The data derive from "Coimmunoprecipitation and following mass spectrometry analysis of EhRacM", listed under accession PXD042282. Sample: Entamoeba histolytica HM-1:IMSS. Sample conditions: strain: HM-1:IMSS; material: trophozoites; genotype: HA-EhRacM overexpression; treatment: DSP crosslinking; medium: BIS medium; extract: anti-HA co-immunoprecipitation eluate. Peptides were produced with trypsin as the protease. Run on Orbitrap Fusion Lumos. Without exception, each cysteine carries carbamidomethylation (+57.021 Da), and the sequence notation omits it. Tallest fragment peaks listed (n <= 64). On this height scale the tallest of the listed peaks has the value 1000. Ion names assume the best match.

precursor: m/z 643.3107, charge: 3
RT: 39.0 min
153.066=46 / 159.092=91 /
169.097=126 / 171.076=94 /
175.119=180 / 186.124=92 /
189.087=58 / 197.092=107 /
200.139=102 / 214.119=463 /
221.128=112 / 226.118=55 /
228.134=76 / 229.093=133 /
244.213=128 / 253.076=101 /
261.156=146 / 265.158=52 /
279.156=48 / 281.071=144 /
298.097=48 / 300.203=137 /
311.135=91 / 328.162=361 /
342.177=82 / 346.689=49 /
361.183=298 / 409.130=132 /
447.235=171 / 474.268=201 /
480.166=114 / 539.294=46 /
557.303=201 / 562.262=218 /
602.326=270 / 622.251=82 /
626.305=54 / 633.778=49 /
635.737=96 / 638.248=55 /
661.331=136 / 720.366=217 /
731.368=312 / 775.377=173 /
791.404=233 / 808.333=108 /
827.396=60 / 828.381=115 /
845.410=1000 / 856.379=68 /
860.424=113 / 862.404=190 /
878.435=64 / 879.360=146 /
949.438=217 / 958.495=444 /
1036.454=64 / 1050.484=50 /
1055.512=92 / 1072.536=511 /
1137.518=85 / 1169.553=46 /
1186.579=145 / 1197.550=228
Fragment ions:
159.092: W immonium
261.156: y2+
279.156: b5++
342.177: int VQN
447.235: y3+
539.294: b5-H2O+
557.303: b5+
562.262: y4+
661.331: y5+
720.366: b6+
775.377: y6+
791.404: b7+
860.424: b8-H2O+
862.404: y7+
878.435: b8+
949.438: y8+
1050.484: y9+
1137.518: y10+
First choice: KVQNSYASTSSNVDWNK (prob. 0.99)
Mods: none; Mass error: +1.6 ppm; Matched intensity: 25%; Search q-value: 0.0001; From protein: Uncharacterized protein (EHI_114330, C4M8M8); Location: 121-137; Taxon: Entamoeba histolytica; Order not shown by the fragments: K1-S5, N16-K17